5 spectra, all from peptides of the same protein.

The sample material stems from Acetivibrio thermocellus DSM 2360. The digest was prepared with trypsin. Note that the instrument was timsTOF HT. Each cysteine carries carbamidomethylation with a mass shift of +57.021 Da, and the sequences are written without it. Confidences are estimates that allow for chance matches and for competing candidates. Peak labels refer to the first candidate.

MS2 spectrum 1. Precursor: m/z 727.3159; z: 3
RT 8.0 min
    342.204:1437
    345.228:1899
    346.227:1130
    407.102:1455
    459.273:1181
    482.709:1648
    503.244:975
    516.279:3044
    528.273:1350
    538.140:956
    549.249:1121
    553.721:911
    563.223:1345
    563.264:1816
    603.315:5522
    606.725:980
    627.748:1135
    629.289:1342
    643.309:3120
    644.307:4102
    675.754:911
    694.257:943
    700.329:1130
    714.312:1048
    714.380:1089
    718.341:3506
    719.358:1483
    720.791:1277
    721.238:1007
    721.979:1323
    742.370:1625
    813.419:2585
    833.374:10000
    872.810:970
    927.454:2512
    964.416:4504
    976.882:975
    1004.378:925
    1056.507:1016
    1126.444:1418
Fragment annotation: 342.20 [b3]; 345.23 [y3]; 407.10 [CMD internal]; 459.27 [y4]; 482.71 [y9(2+)]; 516.28 [y5]; 528.27 [b4]; 553.72 [y10-H2O(2+)]; 603.32 [y6]; 643.31 [b5]; 675.75 [y12-NH3(2+)]; 700.33 [y7-H2O]; 714.38 [a6]; 718.34 [y7]; 742.37 [b6]; 813.42 [b7]; 833.37 [y8]; 927.45 [b8]; 964.42 [y9]; 1056.51 [b9]
Match: IVEWDVANECMDDSGNGLR (confidence 99%)

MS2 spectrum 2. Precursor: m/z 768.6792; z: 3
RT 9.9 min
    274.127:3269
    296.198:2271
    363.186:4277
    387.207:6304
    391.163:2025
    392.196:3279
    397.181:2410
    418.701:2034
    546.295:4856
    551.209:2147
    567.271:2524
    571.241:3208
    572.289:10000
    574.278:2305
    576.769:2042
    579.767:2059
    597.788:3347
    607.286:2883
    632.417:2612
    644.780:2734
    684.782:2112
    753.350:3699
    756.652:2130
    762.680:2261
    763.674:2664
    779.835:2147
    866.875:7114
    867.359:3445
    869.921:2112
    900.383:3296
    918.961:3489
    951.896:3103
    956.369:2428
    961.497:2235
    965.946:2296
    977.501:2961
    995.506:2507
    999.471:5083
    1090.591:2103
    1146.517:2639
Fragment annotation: 274.13 [b2]; 363.19 [y3]; 387.21 [b3]; 397.18 [ANPN internal]; 567.27 [y5]; 572.29 [b5]; 753.35 [y6]; 762.68 [prec-H2O(3+)]; 866.88 [y14(2+)]; 900.38 [y7]; 999.47 [y8]; 1146.52 [y9]
Match: ICLANPNCNTFVM[Oxidation]WGFTDK (confidence 99%)

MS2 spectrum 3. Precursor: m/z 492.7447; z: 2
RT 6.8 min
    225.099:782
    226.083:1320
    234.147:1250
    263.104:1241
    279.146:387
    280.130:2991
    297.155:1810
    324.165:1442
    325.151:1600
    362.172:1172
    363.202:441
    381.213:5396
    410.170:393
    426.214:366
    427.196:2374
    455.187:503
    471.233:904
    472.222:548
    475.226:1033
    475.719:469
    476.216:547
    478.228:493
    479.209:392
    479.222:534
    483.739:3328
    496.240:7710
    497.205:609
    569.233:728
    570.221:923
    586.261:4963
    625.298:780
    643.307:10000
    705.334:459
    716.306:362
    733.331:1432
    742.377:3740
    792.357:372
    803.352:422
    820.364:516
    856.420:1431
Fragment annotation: 225.10 [b2-H2O]; 226.08 [b2-NH3]; 234.15 [y2]; 263.10 [FD internal]; 324.17 [b3-H2O]; 325.15 [b3-NH3]; 362.17 [VFD internal]; 363.20 [y3-H2O]; 381.21 [y3]; 410.17 [FDF internal]; 471.23 [b4-H2O]; 472.22 [b4-NH3]; 476.22 [NVFD internal]; 478.23 [y4-H2O]; 479.21 [y4-NH3]; 483.74 [prec-H2O(2+)]; 496.24 [y4]; 497.21 [FDFS internal]; 586.26 [b5-H2O]; 625.30 [y5-H2O]; 643.31 [y5]; 733.33 [b6-H2O]; 742.38 [y6]; 820.36 [b7-H2O]; 856.42 [y7]
Match: QNVFDFSK (confidence 99%)

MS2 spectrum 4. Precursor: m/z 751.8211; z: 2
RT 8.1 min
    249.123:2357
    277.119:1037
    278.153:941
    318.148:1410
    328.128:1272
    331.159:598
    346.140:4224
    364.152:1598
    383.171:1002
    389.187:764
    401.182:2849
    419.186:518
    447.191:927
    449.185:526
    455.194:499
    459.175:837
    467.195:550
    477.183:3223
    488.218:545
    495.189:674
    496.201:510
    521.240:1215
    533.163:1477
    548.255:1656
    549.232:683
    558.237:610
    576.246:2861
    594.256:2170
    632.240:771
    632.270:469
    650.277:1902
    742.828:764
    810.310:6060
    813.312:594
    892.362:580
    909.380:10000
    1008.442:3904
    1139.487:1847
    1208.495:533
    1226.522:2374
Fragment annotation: 249.12 [a2]; 277.12 [b2]; 278.15 [y2]; 318.15 [SMV internal]; 346.14 [b3-H2O]; 364.15 [b3]; 389.19 [y3-H2O]; 455.19 [y7(2+)]; 467.20 [a4]; 477.18 [b4-H2O]; 488.22 [VVCE internal]; 495.19 [b4]; 521.24 [y4]; 533.16 [CENE internal]; 576.25 [b5-H2O]; 594.26 [b5]; 632.27 [y5-H2O]; 650.28 [y5]; 742.83 [prec-H2O(2+)]; 810.31 [y6]; 892.36 [y7-NH3]; 909.38 [y7]; 1008.44 [y8]; 1139.49 [y9]; 1208.50 [y10-H2O]; 1226.52 [y10]
Match: EFSMVVCENEMK (confidence 99%)

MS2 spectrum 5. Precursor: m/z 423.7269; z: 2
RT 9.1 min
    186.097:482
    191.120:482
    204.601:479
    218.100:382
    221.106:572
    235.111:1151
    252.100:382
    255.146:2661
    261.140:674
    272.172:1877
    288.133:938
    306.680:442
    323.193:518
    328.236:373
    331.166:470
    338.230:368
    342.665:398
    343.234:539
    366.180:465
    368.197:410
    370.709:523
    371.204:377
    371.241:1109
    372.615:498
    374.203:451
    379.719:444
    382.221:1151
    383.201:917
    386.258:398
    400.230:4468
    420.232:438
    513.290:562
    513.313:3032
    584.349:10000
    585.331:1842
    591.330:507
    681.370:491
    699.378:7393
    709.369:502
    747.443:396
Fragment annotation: 235.11 [a2]; 255.15 [y2-NH3]; 272.17 [y2]; 382.22 [y3-H2O]; 383.20 [y3-NH3]; 400.23 [y3]; 513.31 [y4]; 584.35 [y5]; 681.37 [y6-H2O]; 699.38 [y6]
Match: FDALQPR (confidence 99%)

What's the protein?
Endo-1,4-beta-xylanase Z (xynZ, P10478).

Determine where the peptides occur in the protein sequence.
EFSMVVCENEMK (552-563), FDALQPR (564-570), QNVFDFSK (571-578), IVEWDVANECMDDSGNGLR (637-655), ICLANPNCNTFVMWGFTDK (782-800).

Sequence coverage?
The coverage comes to 65 of 837 residues, or 8%.